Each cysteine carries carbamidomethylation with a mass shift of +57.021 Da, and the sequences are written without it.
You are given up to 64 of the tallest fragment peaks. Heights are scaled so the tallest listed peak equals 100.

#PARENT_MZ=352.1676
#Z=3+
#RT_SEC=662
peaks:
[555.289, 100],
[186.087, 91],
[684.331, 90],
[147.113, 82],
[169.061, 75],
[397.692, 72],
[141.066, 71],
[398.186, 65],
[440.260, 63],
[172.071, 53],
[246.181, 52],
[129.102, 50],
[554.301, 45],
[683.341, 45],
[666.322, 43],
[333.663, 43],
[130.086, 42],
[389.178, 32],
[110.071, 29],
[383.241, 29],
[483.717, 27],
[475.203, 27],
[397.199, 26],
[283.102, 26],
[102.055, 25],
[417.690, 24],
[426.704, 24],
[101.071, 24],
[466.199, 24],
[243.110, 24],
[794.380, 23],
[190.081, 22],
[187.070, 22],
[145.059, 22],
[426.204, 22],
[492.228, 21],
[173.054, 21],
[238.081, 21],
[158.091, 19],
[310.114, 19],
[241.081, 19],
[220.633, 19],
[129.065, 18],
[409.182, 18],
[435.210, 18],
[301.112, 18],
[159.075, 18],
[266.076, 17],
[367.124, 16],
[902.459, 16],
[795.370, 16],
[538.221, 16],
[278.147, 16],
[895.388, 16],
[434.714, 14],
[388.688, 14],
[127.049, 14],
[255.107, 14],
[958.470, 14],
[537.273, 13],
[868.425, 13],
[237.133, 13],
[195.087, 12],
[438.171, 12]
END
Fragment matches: y_1 +K (147.113); y_2 +V (246.181); y_3 +H (383.241); y_4 +G (440.260); y_4^2+ (220.633); y_5 +N[Deamidated] (555.289); y_5^2+ (278.147); y_6 +E (684.331); y_8^2+ +GQ (435.210); y_9^2+ +N (492.228); b_2 +AN (186.087); b_3 +G (243.110); y_1-18 (129.102); y_1-17 (130.086); y_6-18 (666.322); y_6-18^2+ (333.663); y_7-18 (794.380); y_7-17 (795.370); y_7-18^2+ (397.692); y_7-17^2+ (398.186); y_8-18^2+ (426.204); y_9-17^2+ (483.717); b_2-17 (169.061); a_2 (158.091); internal N[Deamidated]G-28 (145.059); internal NG (172.071); internal N[Deamidated]G (173.054); internal GH (195.087); internal HV (237.133); internal N[Deamidated]GH (310.114); internal N[Deamidated]GHV (409.182); immonium Q (101.071); immonium E (102.055); immonium H (110.071)
Peptide: ANGQEN[Deamidated]GHVK (confidence 0.98)
Modified residues: deamidation on N6; Chemical formula: C42H67N15O17; Monoisotopic mass: 1053.4839 Da; Explained intensity: 67%; Cleavages seen: 9 of 9; Order taken from the database: none

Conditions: The sample derives from Homo sapiens. Proteolysis: trypsin. Peptide fragmentation: HCD.